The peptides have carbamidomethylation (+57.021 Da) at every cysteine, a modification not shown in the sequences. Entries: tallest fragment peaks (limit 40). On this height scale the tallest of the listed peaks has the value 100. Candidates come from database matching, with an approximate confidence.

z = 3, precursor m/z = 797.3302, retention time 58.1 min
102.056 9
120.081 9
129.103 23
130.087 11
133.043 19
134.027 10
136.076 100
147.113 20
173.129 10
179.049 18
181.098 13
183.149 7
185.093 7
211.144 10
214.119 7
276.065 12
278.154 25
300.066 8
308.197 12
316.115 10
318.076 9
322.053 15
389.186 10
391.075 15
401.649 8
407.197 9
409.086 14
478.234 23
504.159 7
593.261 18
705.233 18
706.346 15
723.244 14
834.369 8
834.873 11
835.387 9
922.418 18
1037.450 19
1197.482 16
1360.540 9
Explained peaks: nothing assigned
Rank 1: unknown
Observed mass: 2388.969 Da

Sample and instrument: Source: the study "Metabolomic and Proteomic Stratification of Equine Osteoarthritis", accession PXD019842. The sample was sourced from Equus caballus. Protein cleavage by trypsin. Run on Q Exactive.